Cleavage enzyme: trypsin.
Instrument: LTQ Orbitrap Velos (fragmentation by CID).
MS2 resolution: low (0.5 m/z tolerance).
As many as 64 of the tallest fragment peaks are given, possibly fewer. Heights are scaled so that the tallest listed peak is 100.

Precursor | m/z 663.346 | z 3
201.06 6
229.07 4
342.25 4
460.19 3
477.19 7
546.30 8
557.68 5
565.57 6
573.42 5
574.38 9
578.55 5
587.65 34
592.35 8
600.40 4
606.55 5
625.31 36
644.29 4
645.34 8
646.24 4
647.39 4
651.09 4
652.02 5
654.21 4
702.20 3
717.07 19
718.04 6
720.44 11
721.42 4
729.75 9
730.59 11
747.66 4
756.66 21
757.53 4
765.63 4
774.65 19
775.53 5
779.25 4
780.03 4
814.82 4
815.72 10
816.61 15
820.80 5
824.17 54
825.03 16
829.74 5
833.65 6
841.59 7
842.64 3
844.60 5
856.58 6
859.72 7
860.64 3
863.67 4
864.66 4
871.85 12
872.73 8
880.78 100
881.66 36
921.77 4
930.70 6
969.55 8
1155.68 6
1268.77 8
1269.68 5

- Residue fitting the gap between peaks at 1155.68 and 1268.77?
  Gap: 113.09 | Match: leucine or isoleucine (L/I) | Residue mass: 113.08

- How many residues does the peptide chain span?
  A total of 16 residues.

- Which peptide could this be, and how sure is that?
  1. DILVDREQWLKDQMAK (0.99)

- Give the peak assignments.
  880.78: y14++
824.17: y13++
625.31: y15+++
587.65: y14+++
756.66: b12++
717.07: y11++
774.65: y12++
871.85: y14-H2O++ or y14-NH3++
720.44: y6
574.38: y9++
1268.77: b10
969.55: b8
592.35: y5
841.59: b7
1155.68: b9
833.65: y7
578.55: b9++
1269.68: b10 13C
721.42: y6 13C
921.77: b15++
342.25: b3
842.64: b7 13C

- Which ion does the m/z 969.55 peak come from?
  m/z 969.55 is b8: the first 8 residues (DILVDREQ), charge 1+.

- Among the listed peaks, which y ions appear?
  y5, y6, y7, y9, y11, y12, y13, y14 and y15.

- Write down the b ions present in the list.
  b3, b7, b8, b9, b10, b12 and b15.

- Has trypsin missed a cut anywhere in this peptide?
  2 left uncut: after R6 and K11.